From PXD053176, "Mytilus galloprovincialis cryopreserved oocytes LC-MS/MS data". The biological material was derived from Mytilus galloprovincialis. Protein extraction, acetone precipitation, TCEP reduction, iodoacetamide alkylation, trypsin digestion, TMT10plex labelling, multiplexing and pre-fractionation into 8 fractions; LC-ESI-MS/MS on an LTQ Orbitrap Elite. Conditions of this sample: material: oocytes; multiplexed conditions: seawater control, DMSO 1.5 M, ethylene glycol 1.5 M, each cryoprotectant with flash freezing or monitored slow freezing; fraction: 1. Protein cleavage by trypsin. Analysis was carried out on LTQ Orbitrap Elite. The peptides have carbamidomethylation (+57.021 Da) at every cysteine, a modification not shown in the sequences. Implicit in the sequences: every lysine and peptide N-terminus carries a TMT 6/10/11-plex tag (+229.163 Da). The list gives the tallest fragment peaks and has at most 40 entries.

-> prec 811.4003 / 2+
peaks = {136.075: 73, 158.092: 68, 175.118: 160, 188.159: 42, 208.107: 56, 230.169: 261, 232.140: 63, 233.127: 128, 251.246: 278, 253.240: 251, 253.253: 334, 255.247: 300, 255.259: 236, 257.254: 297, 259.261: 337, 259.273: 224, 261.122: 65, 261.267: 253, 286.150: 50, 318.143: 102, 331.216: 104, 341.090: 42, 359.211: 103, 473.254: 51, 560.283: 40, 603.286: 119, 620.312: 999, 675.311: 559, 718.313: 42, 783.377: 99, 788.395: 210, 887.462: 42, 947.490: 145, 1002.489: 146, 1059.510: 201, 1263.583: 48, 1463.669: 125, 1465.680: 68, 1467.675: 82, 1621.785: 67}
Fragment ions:
* 175.118 = y_1+
* 232.140 = y_2+
* 620.312 = y_6+
* 947.490 = y_9+
* 1263.583 = y_12+
* 359.211 = b_1+
* 473.254 = b_2+
* 560.283 = b_3+
* 675.311 = b_4+
* 788.395 = b_5+
* 887.462 = b_6+
* 1002.489 = b_7+
* 1059.510 = b_8+
* 158.092 = y_1-NH3+
* 286.150 = y_3-NH3+
* 603.286 = y_6-NH3+
* 718.313 = y_7-NH3+
* 331.216 = a_1+
* 1621.785 = prec+
* 233.127 = internal PY-CO
* 261.122 = internal PY
* 318.143 = internal GPY
* 136.075 = immonium Y
* 230.169 = intact tag
Shortlist:
1. ENSDIVDGPYAGR, secure
Mods: only the fixed ones
Calculated mass: 1620.7947 Da
Mass error: -5.3 ppm
Bonds covered: 10 of 12
Protein match: alpha-1,6-mannosyl-glycoprotein 6-beta-N-acetylglucosaminyltransferase (MGAL_10B022998, A0A8B6FQF6)
Location: 94-106
Species: Mytilus galloprovincialis
Observed mass: 1620.786 Da
Stretches of unproven order: P9-A11